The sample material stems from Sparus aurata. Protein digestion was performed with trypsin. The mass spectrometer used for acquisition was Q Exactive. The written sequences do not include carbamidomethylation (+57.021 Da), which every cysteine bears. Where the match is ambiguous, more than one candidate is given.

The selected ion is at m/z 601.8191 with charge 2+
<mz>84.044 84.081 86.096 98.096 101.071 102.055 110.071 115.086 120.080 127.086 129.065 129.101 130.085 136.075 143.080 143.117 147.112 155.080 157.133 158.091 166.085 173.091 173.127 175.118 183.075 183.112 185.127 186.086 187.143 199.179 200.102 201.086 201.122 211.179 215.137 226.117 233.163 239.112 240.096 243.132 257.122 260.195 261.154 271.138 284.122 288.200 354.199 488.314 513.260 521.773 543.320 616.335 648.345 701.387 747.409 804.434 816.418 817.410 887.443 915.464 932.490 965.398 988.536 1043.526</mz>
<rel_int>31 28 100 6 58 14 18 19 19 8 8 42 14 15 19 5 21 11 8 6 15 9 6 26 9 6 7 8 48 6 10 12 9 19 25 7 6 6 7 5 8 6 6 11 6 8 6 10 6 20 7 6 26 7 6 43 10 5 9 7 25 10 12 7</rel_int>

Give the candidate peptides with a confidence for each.
AAQQGVCSILR
Probability: 99%
Runners-up: none

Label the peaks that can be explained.
84.044 -> imm(Q-NH3), 86.096 -> imm(L/I), 101.071 -> imm(Q), 115.086 -> a2, 143.080 -> b2, 158.091 -> y1-NH3, 175.118 -> y1, 271.138 -> b3, 288.200 -> y2, 488.314 -> y4, 521.773 -> y9-H2O 2+, 648.345 -> y5, 747.409 -> y6, 804.434 -> y7, 915.464 -> y8-NH3, 932.490 -> y8, 1043.526 -> y9-NH3